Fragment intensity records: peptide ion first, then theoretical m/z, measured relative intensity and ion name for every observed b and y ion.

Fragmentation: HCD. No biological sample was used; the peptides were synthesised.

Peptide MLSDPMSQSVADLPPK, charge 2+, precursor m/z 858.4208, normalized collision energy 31
147.113 3 y1
244.166 18 y2
245.132 36 b2
332.164 6 b3
341.218 100 y3
447.191 13 b4
454.302 24 y4
544.244 2 b5
569.329 6 y5
635.329 27 y12++
640.366 9 y6
675.284 2 b6
692.842 2 y13++
739.435 3 y7
762.316 2 b7
826.467 16 y8
954.525 10 y9
1041.557 29 y10
1262.539 2 b12
1269.651 43 y12
1384.678 3 y13
1471.710 10 y14

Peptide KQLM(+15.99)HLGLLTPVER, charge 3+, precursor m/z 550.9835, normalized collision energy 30
175.119 13 y1
250.645 24 y4++
301.169 10 y5++
304.162 3 y2
327.673 25 b5++
357.711 2 y6++
384.215 24 b6++
403.230 4 y3
412.726 45 b7++
469.268 54 b8++
500.283 100 y4
517.280 4 b4
525.810 35 b9++
567.835 19 y10++
576.334 20 b10++
601.330 66 y5
641.353 2 y11++
654.339 36 b5
697.895 9 y12++
714.414 46 y6
761.924 14 y13++
767.423 4 b6
824.445 6 b7
827.499 14 y7
884.520 68 y8
937.529 8 b8
997.604 7 y9
1050.613 3 b9

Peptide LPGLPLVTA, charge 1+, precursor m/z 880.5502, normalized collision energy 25
211.144 10 b2
268.166 11 b3
290.171 4 y3
381.250 20 b4
478.302 11 b5
500.308 100 y5
591.386 22 b6
613.392 3 y6
670.413 3 y7
690.455 74 b7
767.466 15 y8
791.503 14 b8

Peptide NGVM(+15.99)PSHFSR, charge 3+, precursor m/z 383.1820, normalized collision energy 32
172.072 20 b2
175.119 28 y1
205.113 5 y3++
262.151 44 y2
271.140 7 b3
273.643 53 y4++
317.159 34 y5++
365.685 76 y6++
409.219 93 y3
439.203 30 y7++
517.248 1 y9++
546.278 60 y4
633.310 62 y5
730.363 100 y6
877.398 3 y7

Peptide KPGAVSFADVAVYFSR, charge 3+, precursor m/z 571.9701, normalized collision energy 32
175.119 6 y1
226.155 1 b2
262.151 5 y2
286.645 2 y4++
336.179 1 y5++
354.214 2 b4
409.219 21 y3
437.227 6 b9++
453.282 4 b5
486.761 4 b10++
522.280 4 b11++
540.314 4 b6
571.814 4 b12++
572.283 100 y4
671.351 45 y5
687.382 9 b7
742.388 43 y6
758.420 6 b8
841.457 4 y7
873.446 48 b9
956.484 4 y8
972.515 11 b10
1027.521 1 y9
1043.552 15 b11
1142.620 3 b12